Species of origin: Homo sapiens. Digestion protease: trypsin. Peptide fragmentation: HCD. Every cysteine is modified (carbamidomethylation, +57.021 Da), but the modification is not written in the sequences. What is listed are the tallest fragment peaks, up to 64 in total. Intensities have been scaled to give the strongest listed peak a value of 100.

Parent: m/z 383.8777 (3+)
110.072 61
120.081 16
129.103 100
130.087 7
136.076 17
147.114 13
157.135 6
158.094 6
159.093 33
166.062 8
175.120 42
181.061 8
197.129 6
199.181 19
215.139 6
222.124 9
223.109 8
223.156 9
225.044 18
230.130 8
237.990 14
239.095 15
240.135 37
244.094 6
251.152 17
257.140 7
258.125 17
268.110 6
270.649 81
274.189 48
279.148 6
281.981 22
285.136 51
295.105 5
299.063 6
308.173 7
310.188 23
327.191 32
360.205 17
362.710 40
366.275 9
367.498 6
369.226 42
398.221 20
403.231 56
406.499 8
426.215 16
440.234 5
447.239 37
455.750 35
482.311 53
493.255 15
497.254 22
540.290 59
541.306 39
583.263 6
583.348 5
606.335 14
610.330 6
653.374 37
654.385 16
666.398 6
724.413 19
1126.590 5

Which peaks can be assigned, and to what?
imm. H: 110.072
y1-NH3+: 158.094
imm. W: 159.093
y1+: 175.120
b2-H2O+: 222.124
b2-NH3+: 223.109
internal-LH-CO: 223.156
internal-WA-CO: 230.130
b2+: 240.135
internal-LH: 251.152
internal-WA: 258.125
y4++: 270.649
y2+: 274.189
y5++: 327.191
y6++: 362.710
a3+: 398.221
y3+: 403.231
b3+: 426.215
y7-NH3++: 447.239
y7++: 455.750
b4+: 497.254
y4+: 540.290
y5+: 653.374
y6+: 724.413

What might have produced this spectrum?
[Gln->pyro-Glu]-QKWALHEVR [confident, 99%]